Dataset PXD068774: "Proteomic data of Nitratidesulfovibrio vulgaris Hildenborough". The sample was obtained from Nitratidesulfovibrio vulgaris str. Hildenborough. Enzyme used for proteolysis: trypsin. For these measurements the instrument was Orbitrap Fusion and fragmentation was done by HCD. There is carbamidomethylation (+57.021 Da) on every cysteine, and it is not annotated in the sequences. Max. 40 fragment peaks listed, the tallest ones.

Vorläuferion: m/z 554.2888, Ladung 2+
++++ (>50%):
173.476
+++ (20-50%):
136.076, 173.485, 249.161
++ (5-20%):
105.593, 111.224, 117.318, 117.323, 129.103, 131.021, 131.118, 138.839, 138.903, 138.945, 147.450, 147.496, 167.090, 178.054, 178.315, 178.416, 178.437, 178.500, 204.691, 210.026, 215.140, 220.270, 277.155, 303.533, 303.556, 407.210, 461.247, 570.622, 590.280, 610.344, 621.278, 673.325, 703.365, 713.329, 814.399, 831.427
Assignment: LYQLEQEGK [0.90]
Mods: none; Formula: C49H78N12O17; Calculated mass: 1106.5608 Da; Mass error: +2.0 ppm; Protein match: Adenosylhomocysteinase (ahcY, Q72EH1); Residues: 211-219; Protein's organism: Nitratidesulfovibrio vulgaris; Observed mass: 1106.563 Da
Identified fragments: 136.076 is imm. Y; 249.161 is a2; 814.399 is y7-NH3; 703.365 is y6; 590.280 is y5; 831.427 is y7; 277.155 is b2; 407.210 is y7-H2O²⁺; 129.103 is y1-H2O